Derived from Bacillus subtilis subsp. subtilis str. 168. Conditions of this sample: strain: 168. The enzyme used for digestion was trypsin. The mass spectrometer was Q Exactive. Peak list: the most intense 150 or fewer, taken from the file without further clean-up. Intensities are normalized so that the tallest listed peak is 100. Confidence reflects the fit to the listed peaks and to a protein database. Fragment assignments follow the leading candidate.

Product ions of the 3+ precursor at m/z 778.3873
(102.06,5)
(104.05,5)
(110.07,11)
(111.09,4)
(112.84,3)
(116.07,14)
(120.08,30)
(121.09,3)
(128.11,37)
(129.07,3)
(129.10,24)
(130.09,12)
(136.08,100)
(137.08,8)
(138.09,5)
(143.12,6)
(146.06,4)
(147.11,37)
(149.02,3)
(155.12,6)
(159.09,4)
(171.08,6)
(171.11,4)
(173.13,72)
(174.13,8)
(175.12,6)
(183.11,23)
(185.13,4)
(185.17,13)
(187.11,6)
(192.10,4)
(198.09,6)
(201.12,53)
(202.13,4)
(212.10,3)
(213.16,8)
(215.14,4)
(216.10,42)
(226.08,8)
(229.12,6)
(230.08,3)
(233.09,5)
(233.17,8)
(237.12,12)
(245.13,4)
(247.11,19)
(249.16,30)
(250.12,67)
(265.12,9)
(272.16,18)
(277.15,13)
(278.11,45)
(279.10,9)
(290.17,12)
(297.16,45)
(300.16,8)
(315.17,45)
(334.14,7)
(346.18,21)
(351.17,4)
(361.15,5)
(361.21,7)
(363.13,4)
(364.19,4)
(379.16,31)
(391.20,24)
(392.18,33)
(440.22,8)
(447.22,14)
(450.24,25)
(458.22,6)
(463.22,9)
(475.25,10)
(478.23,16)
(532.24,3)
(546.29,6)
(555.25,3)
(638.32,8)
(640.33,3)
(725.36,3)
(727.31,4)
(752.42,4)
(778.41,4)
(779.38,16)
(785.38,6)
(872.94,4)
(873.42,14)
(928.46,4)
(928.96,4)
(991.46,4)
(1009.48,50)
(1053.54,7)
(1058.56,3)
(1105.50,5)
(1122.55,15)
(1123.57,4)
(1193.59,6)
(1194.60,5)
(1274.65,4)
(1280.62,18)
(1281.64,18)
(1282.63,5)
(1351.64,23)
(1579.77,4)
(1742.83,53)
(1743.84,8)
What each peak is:
immonium Y: 136.08
a2: 173.13
int. NY-CO: 250.12
b2: 201.12
y15: 1742.83
y8: 1009.48
b3: 315.17
int. NY: 278.11
b3-H2O: 297.16
int. TN: 216.10
y1: 147.11
int. IYD: 392.18
int. TNY: 379.16
int. YI-CO: 249.16
immonium F: 120.08
a4: 450.24
y1-H2O: 129.10
int. NYI: 391.20
b2-H2O: 183.11
y12: 1351.64
y2-H2O: 272.16
y11: 1280.62
b4: 478.23
y9: 1122.55
int. YI: 277.15
y2: 290.17
y1-NH3: 130.09
immonium H: 110.07
y4: 475.25
int. YDLA: 463.22
int. YD: 279.10
y5: 638.32
immonium Y isotope: 137.08
int. DLA: 300.16
y15 isotope: 1743.84
int. YIY: 440.22
a2 isotope: 174.13
b9: 1053.54
y3: 361.21
y10: 1193.59
int. TN-H2O: 198.09
y4-H2O^2+: 229.12
y6: 785.38
y4-NH3: 458.22
int. TNY-H2O: 361.15
y16^2+ isotope: 928.96
y8-H2O: 991.46
y14: 1579.77
b2 isotope: 202.13
y16^2+: 928.46
int. YIYD: 555.25
immonium F isotope: 121.09
ID: VTNYIYDLASALHSFYNAE[+14.0157]K
Assignment confidence: probable, 90%
Calculated monoisotopic mass: 2332.1376 Da
Error: +1.1 ppm
Intensity explained: 74%
Bond coverage: 16 of 19
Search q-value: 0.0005
Neutral mass: 2332.140 Da